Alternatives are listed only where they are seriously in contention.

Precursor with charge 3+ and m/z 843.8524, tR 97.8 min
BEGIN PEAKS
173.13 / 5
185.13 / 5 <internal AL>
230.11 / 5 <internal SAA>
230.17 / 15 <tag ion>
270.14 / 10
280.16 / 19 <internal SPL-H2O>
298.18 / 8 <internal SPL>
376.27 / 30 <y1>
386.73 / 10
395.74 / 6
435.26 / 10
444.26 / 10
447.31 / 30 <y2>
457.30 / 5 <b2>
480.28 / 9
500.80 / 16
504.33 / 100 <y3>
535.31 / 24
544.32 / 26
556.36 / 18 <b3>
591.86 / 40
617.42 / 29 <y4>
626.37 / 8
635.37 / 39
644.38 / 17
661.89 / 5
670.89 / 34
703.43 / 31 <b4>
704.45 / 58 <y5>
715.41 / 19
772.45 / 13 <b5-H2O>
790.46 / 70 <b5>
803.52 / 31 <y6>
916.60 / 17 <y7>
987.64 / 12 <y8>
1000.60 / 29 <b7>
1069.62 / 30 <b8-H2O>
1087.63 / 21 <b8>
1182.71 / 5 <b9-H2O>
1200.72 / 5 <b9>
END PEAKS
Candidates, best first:
- (+229.16)-NIVFSPLSISAALALVSLGAK(+229.16) (high)
- (+229.16)-NIVFSPLSISAALAIVSLGAK(+229.16) (very low)
The I/L forms fit the peaks equally well.
Modified residues: a TMT 6/10/11-plex tag on the N-terminus and a TMT 6/10/11-plex tag on K21
Monoisotopic mass: 2528.5347 Da
Share of listed intensity explained: 67%
Bonds covered: 15 of 20
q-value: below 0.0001

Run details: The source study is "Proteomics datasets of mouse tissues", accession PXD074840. Derived from Mus musculus. Sample conditions: strain: C57BL/6N; sex: male and female mixed in TMT set. The sample was digested using trypsin. Peptides were fragmented with HCD and the spectra were recorded on Orbitrap Exploris 240.